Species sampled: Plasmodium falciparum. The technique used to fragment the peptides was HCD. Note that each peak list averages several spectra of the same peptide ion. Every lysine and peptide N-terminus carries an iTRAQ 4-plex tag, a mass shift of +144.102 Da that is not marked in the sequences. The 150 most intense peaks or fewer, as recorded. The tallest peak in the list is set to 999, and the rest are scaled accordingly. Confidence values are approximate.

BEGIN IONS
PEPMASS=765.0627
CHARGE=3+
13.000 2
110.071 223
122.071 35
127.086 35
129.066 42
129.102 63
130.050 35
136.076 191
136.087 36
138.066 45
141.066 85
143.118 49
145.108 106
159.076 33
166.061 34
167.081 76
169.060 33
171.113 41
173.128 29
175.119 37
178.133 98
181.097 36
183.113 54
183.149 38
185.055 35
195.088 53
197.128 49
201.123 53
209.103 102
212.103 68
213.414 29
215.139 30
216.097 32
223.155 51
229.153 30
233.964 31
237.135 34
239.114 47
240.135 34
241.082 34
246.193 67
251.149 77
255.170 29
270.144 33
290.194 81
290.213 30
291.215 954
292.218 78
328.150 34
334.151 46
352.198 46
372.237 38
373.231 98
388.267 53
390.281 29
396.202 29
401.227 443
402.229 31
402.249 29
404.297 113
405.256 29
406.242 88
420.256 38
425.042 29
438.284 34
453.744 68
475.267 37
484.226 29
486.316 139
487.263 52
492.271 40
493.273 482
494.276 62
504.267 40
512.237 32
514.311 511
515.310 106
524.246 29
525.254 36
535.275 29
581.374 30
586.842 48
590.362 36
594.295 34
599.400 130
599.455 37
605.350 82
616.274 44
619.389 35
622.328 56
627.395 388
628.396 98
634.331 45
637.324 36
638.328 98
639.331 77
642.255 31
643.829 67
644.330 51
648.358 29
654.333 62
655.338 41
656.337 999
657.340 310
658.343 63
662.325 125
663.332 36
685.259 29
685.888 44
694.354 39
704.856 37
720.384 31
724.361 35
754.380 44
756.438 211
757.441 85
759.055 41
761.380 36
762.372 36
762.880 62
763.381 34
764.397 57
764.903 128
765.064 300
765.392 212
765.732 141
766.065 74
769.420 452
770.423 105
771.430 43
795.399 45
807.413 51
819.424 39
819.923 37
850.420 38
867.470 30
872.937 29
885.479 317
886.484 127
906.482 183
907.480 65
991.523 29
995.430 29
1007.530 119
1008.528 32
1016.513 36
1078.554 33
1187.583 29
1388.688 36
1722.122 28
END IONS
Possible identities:
1. AGQLLEEMGNVTHIYSDK (99%)
Mods: only the fixed ones
Theoretical neutral mass: 2292.1664 Da
Cleavages seen: 14 of 17
Order taken from the database: A1-Q3, G9-N10
Fragment ions: 110.071 = imm(H), 136.076 = imm(Y), 145.108 = cleaved tag, 173.128 = internal VT-CO, 183.113 = internal VT-H2O, 201.123 = internal VT, 223.155 = internal HI-CO, 239.114 = internal TH, 251.149 = internal HI, 291.215 = y1, 292.218 = y1 13C, 352.198 = internal THI, 373.231 = a3, 401.227 = b3, 402.229 = b3 13C, 406.242 = y2, 453.744 = y6++, 475.267 = y3-H2O, 486.316 = a4, 493.273 = y3, 494.276 = y3 13C, 504.267 = y7++, 514.311 = b4, 515.310 = b4 13C, 599.400 = a5, 627.395 = b5, 628.396 = b5 13C, 638.328 = y4-H2O, 639.331 = y4-H2O 13C, 656.337 = y4, 657.340 = y4 13C, 658.343 = y4 13C2, 704.856 = y11++, 756.438 = b6, 757.441 = b6 13C, 759.055 = precursor-H2O+++, 762.880 = b13++, 763.381 = b13++ 13C, 765.064 = precursor+++, 765.392 = precursor+++ 13C, 765.732 = precursor+++ 13C2, 766.065 = precursor+++ 13C3, 769.420 = y5, 770.423 = y5 13C, 771.430 = y5 13C2, 819.424 = b14++, 819.923 = b14++ 13C, 867.470 = b7-H2O, 885.479 = b7, 886.484 = b7 13C, 906.482 = y6, 907.480 = y6 13C, 1007.530 = y7, 1008.528 = y7 13C, 1016.513 = b8, 1187.583 = b10